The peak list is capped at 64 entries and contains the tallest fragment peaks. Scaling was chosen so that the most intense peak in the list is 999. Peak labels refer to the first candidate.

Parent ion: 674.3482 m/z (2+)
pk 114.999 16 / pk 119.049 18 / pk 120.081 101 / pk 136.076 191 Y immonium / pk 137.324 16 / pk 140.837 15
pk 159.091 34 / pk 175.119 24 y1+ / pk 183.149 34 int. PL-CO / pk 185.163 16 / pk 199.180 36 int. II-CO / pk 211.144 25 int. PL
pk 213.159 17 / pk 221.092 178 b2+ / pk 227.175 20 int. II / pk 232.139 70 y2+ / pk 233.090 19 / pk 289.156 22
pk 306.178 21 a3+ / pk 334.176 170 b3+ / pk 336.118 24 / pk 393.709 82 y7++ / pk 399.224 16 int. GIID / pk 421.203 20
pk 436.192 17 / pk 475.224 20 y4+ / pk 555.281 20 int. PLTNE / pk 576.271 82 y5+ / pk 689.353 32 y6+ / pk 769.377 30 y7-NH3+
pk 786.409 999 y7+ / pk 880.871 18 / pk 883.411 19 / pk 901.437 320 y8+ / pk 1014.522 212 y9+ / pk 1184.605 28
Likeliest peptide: YGIIDPLTNEGR
Confidence in the match: 0.99
Formula: C59H94N16O20 | Theoretical neutral mass: 1346.6830 Da | Mass error: -0.9 ppm | Cleavages seen: 9 of 11 | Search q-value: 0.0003 | Protein's organism: Bacillus amyloliquefaciens | Order not shown by the fragments: Y1-G2, N9-E10

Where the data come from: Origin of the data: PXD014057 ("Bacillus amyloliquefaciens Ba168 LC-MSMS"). Sample: Bacillus amyloliquefaciens. Shotgun proteomic profiling of the secreted proteins of the biocontrol strain Bacillus amyloliquefaciens Ba168 to identify antimicrobial proteins active against apple blue mold (Penicillium expansum). A single culture supernatant protein sample was analysed; no comparative groups. Sample conditions: strain: Ba168 (CGMCC 6462); material: culture supernatant proteins; medium: inorganic nitrogen medium (glucose, ammonium sulfate); time: 72 h; extract: ammonium sulfate precipitate, tryptic digest. The digesting enzyme was trypsin. Instrument of acquisition: Q Exactive.